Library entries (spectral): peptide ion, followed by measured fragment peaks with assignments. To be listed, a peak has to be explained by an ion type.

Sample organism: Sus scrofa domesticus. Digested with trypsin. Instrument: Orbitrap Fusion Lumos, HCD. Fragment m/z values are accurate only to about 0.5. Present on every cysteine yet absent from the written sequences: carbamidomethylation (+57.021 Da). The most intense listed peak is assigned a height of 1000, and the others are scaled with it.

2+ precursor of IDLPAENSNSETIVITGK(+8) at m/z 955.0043
212.21	140 y2;
229.15	213 b2;
313.20	436 y3;
426.36	292 y4;
427.26	78 y4 M+1;
525.28	262 y5;
639.18	108 b6;
739.39	128 y7;
784.36	1000 y15++;
868.48	75 y8;
1069.39	195 y10;
1070.42	111 y10 M+1;
1156.50	152 y11;
1157.50	122 y11 M+1;
1254.43	100 b12-NH3;
1270.47	127 y12;
1271.38	318 b12;
1399.61	167 y13;
1400.66	89 y13 M+1;
1470.58	92 y14;
1471.61	99 y14 M+1;
1567.65	177 y15;
1568.71	179 y15 M+1
Reliability: 99%

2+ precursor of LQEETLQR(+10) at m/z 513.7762
185.21	66 y1;
214.19	47 a2;
225.17	156 b2-NH3;
242.18	423 b2;
313.23	53 y2;
371.10	51 b3;
426.21	62 y3;
427.13	20 y3 M+1;
448.20	105 y7-H2O++;
457.20	48 y7++;
527.26	161 y4;
528.38	22 y4 M+1;
656.26	213 y5;
657.26	45 y5 M+1;
767.31	62 y6-H2O;
768.19	20 y6-H2O M+1;
785.32	1000 y6;
786.42	341 y6 M+1;
896.36	182 y7-NH3;
897.40	61 y7-NH3 M+1;
913.35	63 y7;
914.22	20 y7 M+1
Reliability: 99%